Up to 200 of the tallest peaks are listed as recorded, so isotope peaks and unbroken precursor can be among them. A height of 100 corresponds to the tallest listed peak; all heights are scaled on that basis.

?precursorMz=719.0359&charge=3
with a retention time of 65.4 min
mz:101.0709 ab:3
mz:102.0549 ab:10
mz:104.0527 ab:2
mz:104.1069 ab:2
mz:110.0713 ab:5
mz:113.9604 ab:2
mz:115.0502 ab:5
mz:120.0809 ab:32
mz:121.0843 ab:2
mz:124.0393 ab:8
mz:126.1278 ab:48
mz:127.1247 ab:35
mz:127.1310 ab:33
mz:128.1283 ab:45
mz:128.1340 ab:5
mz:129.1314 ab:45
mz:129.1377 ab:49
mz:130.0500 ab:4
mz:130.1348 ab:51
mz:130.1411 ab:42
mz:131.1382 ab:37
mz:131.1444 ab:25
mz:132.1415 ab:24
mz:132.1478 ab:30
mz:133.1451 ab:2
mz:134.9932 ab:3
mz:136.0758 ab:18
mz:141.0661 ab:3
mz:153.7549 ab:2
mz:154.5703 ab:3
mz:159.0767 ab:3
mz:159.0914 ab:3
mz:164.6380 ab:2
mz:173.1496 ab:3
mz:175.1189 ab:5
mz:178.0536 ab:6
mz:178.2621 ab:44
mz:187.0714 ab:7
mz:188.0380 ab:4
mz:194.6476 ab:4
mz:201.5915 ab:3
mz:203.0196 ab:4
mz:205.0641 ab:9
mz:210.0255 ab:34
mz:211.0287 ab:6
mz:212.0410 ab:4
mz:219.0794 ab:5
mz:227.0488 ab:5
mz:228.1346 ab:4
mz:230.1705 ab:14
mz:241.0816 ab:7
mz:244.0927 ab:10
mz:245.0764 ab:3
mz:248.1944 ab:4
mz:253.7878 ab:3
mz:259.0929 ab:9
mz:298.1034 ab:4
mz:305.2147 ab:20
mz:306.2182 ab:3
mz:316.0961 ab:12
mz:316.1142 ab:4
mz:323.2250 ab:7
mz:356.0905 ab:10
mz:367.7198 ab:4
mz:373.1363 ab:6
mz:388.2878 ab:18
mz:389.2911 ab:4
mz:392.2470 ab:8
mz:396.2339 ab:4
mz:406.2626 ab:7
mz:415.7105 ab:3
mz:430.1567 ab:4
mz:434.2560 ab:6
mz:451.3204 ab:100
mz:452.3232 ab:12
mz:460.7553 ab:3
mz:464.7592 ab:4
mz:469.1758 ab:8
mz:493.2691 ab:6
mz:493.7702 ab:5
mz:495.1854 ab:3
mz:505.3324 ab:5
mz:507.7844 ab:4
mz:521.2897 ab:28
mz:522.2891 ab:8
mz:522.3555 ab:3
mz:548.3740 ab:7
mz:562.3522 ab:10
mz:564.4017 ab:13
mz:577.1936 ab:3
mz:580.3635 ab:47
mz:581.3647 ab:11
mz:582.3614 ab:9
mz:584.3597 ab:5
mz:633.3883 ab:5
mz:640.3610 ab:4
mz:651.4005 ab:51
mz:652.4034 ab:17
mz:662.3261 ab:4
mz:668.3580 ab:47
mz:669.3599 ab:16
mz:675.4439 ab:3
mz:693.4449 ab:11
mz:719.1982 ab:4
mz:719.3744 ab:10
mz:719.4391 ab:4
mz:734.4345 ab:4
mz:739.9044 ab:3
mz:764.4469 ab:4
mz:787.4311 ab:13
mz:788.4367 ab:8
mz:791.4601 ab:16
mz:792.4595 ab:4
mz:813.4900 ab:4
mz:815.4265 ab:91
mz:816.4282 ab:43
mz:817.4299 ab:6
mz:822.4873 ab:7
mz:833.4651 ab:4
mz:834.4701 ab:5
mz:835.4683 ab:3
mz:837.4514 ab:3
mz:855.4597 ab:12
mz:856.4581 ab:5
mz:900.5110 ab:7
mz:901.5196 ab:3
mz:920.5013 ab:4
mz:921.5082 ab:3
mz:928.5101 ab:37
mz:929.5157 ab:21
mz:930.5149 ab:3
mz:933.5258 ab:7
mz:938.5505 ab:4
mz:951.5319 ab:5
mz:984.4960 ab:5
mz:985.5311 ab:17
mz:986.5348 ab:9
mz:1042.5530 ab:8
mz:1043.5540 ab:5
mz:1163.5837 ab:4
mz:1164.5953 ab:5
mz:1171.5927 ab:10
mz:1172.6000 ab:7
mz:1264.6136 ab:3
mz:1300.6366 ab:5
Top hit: (+304.21)-TDFFIGGEEGM(+15.99)AEK(+304.21), probability 99%
Modifications: a TMTpro tag on the N-terminus, oxidation on M11 and a TMTpro tag on K14
Formula: C83[13C]14H149N17[15N]4O31S
Cleavages seen: 12 of 13
Source protein: Nuclear migration protein nudC (Nudc, O35685)
Organism: Mus musculus
Peak labels:
451.3204 → y1 +K(+304.21)
580.3635 → y2 +E
651.4005 → y3 +A
855.4597 → y5 +GM(+15.99)
984.4960 → y6 +E
406.2626 → b1 +(+304.21)-T
521.2897 → b2 +D
668.3580 → b3 +F
815.4265 → b4 +F
928.5101 → b5 +I
985.5311 → b6 +G
1042.5530 → b7 +G
1171.5927 → b8 +E
1300.6366 → b9 +E
562.3522 → y2-H2O
633.3883 → y3-H2O
734.4345 → y4-CH4SO
791.4601 → y5-CH4SO
837.4514 → y5-H2O
920.5013 → y6-CH4SO
1163.5837 → y9-CH4SO
662.3261 → y10-NH3(2+)
640.3610 → a3
787.4311 → a4
900.5110 → a5
115.0502 → internal-GG
159.0767 → internal-GE-CO
187.0714 → internal-GE
205.0641 → internal-GM(+15.99)
219.0794 → internal-M(+15.99)A
228.1346 → internal-IGG
241.0816 → internal-EE-H2O
244.0927 → internal-GGE
259.0929 → internal-EE
298.1034 → internal-GEE-H2O
316.1142 → internal-GEE
373.1363 → internal-GGEE
102.0549 → imm(E)
104.0527 → imm(M)
120.0809 → imm(F)
305.2147 → cleaved tag
126.1278 → tag reporter
127.1247 → tag reporter
127.1310 → tag reporter
128.1283 → tag reporter
128.1340 → tag reporter
129.1314 → tag reporter
129.1377 → tag reporter
130.1348 → tag reporter
130.1411 → tag reporter
131.1382 → tag reporter
131.1444 → tag reporter
132.1415 → tag reporter
132.1478 → tag reporter
133.1451 → tag reporter
121.0843 → imm(F) iso1
306.2182 → cleaved tag iso1
452.3232 → y1 iso1
522.2891 → b2 iso1
581.3647 → y2 iso1
652.4034 → y3 iso1
669.3599 → b3 iso1
788.4367 → a4 iso1
792.4595 → y5-CH4SO iso1
816.4282 → b4 iso1
817.4299 → b4 iso2
856.4581 → y5 iso1
901.5196 → a5 iso1
921.5082 → y6-CH4SO iso1
929.5157 → b5 iso1
930.5149 → b5 iso2
986.5348 → b6 iso1
1043.5540 → b7 iso1
1164.5953 → y9-CH4SO iso1
1172.6000 → b8 iso1

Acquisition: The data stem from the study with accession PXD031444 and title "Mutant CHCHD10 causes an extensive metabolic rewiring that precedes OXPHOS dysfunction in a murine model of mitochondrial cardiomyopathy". Organism of origin: Mus musculus. Conditions of this sample: material: heart. The proteins had been digested by trypsin. Which instrument and fragmentation? Orbitrap Fusion Lumos and HCD.